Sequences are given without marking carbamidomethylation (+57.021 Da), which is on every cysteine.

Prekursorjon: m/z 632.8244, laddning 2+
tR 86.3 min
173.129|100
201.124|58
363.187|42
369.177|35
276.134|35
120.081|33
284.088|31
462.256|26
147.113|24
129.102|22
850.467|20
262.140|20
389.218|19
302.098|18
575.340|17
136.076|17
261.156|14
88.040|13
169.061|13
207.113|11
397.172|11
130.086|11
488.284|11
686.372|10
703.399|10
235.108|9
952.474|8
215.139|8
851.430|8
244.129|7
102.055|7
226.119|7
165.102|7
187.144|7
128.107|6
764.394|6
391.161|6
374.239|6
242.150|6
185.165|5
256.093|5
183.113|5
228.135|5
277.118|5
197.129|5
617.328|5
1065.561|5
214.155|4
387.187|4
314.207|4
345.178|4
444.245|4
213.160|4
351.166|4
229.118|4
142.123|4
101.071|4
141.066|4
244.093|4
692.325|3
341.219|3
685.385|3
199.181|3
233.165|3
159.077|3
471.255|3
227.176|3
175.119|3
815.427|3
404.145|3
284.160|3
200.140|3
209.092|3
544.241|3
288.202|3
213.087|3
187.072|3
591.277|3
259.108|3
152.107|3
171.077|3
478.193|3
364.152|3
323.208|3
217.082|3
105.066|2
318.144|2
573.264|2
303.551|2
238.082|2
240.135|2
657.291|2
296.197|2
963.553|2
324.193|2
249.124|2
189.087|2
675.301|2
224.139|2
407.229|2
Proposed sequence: EGDIFQIVTDK
How sure: 99%
Competing matches: none in contention
Mods: none
Chemical formula: C56H89N13O20
Calculated mass: 1263.6347 Da
Precursor error: -0.3 ppm
Explained intensity: 44%
Bonds covered: 9 of 10
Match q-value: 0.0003
Neutral mass: 1263.634 Da
Order not fixed by the main ion series: E1-G2
Peak annotations:
- D immonium, 88.040
- Q immonium, 101.071
- a1, 102.055
- F immonium, 120.081
- y1-H2O, 129.102
- y1-NH3, 130.086
- y1, 147.113
- a2, 159.077
- b2-H2O, 169.061
- b2, 187.072
- y2-H2O, 244.129
- y2, 262.140
- b3-H2O, 284.088
- internal IVT-H2O, 296.197
- b3, 302.098
- internal IVT, 314.207
- internal QIV, 341.219
- y3-H2O, 345.178
- y3, 363.187
- internal IFQ, 389.218
- b4-H2O, 397.172
- y4-H2O, 444.245
- y4, 462.256
- internal FQIV, 488.284
- b5-H2O, 544.241
- y5, 575.340
- y6-H2O, 685.385
- y6-NH3, 686.372
- y6, 703.399
- y7, 850.467
- y8, 963.553

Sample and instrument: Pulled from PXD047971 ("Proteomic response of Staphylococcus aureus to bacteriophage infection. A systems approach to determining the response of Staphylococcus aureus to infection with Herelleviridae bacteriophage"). The analysed material came from Staphylococcus aureus. Sample conditions: strain: SA191REV (sequence type 239); material: cells; medium: LB. Protein cleavage by trypsin. Acquisition instrument: Q Exactive HF.